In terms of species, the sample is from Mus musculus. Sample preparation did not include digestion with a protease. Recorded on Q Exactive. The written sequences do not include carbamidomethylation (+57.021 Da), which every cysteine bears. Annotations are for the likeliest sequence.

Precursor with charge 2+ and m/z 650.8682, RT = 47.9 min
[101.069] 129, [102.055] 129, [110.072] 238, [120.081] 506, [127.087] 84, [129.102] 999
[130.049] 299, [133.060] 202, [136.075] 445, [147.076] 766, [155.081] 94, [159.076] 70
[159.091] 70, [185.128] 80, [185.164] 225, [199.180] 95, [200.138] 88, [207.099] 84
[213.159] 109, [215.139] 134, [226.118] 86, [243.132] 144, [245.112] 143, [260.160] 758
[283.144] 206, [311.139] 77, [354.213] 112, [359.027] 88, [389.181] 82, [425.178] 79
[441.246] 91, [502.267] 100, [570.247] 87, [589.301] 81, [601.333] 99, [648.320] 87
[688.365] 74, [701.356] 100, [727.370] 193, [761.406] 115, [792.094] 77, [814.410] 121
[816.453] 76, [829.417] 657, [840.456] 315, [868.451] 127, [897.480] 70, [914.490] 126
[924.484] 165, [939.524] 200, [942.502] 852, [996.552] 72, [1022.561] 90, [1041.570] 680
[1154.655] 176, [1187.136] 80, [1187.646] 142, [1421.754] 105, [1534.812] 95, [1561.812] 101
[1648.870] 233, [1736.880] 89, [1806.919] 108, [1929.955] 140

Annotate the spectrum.
101.069: imm. Q; 127.087: a2; 130.049: y1-NH3; 136.075: imm. Y; 147.076: y1; 155.081: b2; 185.164: int. LV-CO; 200.138: int. AK; 213.159: int. LV; 226.118: b3; 243.132: y2-NH3; 260.160: y2; 354.213: b4; 389.181: int. PYQ; 441.246: b5; 502.267: int. PYQL; 601.333: int. PYQLV; 701.356: b7; 829.417: b8; 924.484: b9-H2O; 942.502: b9; 1041.570: b10; 1154.655: b11

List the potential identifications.
GPAKSPYQLVLQ
Probability correct: 99%

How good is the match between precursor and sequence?
Taking 650.8666 as the calculated m/z, the error equals +2.4 ppm.

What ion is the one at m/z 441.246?
The peak at m/z 441.246 is the ion b5, which here means the first 5 residues (GPAKS), charge 1+.